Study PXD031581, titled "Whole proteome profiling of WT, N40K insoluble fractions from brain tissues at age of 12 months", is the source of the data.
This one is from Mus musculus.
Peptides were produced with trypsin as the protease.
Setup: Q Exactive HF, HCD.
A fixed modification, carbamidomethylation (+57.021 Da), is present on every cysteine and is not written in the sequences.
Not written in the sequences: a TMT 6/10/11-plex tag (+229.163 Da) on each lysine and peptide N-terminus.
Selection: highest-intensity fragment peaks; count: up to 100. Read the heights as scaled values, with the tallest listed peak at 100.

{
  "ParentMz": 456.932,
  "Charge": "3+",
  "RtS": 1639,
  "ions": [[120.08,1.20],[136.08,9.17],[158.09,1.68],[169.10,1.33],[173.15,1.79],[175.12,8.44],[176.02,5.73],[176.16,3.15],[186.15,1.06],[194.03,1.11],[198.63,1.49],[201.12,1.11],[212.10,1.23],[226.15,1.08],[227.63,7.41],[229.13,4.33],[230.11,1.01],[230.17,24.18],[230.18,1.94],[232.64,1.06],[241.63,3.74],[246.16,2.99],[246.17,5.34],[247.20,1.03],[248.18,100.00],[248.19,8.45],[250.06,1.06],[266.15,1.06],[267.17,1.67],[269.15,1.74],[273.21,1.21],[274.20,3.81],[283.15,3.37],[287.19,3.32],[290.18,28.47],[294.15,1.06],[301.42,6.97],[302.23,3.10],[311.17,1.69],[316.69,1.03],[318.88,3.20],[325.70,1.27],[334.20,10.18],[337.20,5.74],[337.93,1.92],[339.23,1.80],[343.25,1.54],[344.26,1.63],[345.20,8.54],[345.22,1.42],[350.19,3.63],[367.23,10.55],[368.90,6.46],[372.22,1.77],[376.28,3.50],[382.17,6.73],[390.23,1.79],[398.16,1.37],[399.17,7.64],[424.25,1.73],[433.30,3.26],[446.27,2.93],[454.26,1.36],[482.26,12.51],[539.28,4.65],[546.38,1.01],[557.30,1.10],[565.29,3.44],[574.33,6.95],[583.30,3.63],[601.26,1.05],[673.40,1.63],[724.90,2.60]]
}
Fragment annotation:
| m/z | ion |
|---|---|
| 158.09 | y1-17 |
| 175.12 | y1 |
| 229.13 | y2-17 |
| 230.17 | cleaved tag |
| 241.63 | b2(2+) |
| 246.16 | y2 |
| 283.15 | b3-18(2+) |
| 345.20 | b1 |
| 345.22 | y3 |
| 446.27 | y4 |
| 454.26 | a2 |
| 482.26 | b2 |
| 557.30 | y5-17 |
| 565.29 | b3-18 |
| 574.33 | y5 |
| 583.30 | b3 |
| 673.40 | y6 |
Proposed sequence: DHTLVQTVAR
Assignment confidence: very high, 99%
Modifications: only the fixed ones
Backbone bonds with an ion: 9 of 9
Organism: Mus musculus